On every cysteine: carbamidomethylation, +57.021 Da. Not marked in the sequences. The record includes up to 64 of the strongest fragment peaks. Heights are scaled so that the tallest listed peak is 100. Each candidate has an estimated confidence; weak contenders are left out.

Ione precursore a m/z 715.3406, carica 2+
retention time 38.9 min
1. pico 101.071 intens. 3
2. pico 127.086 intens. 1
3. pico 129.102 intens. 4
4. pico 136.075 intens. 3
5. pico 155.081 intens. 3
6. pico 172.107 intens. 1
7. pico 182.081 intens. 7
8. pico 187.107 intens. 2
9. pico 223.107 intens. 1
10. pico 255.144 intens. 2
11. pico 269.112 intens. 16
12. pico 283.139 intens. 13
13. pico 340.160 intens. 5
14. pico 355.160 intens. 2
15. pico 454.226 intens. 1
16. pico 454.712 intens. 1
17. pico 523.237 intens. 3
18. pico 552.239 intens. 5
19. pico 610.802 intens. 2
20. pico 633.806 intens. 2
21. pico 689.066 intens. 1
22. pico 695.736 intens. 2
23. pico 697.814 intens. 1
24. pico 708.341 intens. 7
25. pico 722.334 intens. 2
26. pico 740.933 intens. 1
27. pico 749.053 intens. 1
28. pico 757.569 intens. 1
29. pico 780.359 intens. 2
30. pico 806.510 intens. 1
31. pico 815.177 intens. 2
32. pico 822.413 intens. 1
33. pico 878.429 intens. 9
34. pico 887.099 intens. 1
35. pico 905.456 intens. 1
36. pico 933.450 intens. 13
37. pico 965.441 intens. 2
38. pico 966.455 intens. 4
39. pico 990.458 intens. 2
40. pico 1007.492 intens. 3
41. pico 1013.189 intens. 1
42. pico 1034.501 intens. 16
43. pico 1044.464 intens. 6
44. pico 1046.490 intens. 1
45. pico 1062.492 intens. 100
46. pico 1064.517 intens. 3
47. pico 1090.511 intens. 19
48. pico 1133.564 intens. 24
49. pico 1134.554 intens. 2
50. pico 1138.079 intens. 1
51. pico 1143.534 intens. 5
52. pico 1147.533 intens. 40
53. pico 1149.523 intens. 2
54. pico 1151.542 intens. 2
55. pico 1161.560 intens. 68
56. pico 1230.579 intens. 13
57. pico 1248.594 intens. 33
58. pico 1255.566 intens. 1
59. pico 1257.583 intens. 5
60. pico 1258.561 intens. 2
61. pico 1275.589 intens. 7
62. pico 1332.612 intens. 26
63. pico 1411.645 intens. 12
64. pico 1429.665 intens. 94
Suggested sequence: PGQGPDRPQEVSY
Match confidence: secure, 99%
PTMs: none; Formula: C61H92N18O22; Mass error: +2.3 ppm; Share of listed intensity explained: 88%; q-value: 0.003; Protein match: Glycogen synthase kinase-3 beta (GSK3B, P49841); Position in protein: 44-56; Measured neutral mass: 1428.667 Da; Residues whose order the peaks leave open: P5-D6, P8-Q9
Peaks accounted for:
101.071,immonium Q
127.086,a2
136.075,immonium Y
155.081,b2
182.081,y1
187.107,internal-VS
255.144,a3
269.112,y2
283.139,b3
340.160,b4
355.160,internal-PQE
454.226,internal-PQEV
523.237,b10-NH3^2
552.239,b6
708.341,b7
722.334,y6
878.429,y7
905.456,a9
933.450,b9
1034.501,a10
1062.492,b10
1090.511,y9
1133.564,a11
1147.533,y10
1161.560,b11
1230.579,b12-H2O
1248.594,b12
1257.583,y11-H2O
1258.561,y11-NH3
1275.589,y11
1332.612,y12
1429.665,precursor

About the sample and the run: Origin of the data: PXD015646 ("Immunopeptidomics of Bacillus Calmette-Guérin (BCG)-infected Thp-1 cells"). The study looks for mycobacterial peptides presented by HLA molecules on THP-1 macrophages infected with BCG, to find new tuberculosis vaccine antigens. HLA class I (W6/32) peptides were eluted from infected cells under several conditions (live or heat-killed BCG, with or without IFN-gamma plus anti-IL10, harvested at 1 or 7 days). Each sample was split into two HPLC fraction pools. Sample details: organism: Homo sapiens infected with Mycobacterium bovis BCG; strain: THP-1; material: macrophage-like cells (PMA-differentiated); treatment: infection with BCG-GFP; extract: HLA class I-bound peptides (W6/32 immunoprecipitation); fraction: pooled even HPLC fractions. Protease treatment was omitted before the peptides were measured. The instrument used was Orbitrap Fusion Lumos.